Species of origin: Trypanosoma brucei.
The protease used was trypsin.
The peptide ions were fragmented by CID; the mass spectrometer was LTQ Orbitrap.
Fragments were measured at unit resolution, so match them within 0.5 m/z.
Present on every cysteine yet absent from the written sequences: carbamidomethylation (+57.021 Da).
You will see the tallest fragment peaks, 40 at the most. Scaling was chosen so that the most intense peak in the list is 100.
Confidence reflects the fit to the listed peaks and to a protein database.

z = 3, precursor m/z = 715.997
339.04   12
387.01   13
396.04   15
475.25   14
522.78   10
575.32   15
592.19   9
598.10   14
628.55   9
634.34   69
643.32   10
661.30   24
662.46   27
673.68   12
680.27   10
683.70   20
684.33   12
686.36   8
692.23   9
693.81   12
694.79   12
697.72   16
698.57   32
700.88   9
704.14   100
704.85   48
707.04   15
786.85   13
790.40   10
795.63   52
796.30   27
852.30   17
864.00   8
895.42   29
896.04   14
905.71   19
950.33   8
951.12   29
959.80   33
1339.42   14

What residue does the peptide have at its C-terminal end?
R = arginine.

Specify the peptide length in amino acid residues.
The peptide is 18 residues long.

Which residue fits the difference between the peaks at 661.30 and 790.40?
The spacing of 129.10 matches glutamate (E), whose residue mass is 129.04.

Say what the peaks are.
y3: 475.25
y5: 661.30
y6: 790.40
y6++: 396.04
y10++: 598.10
y11++: 662.46
y13++: 795.63
y14++: 852.30
y15++: 895.42
y16++: 959.80
y5-H2O: 643.32

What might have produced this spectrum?
EVQSLHEETSTDESVYHR
Certainty: 0.99

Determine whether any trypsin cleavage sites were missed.
None.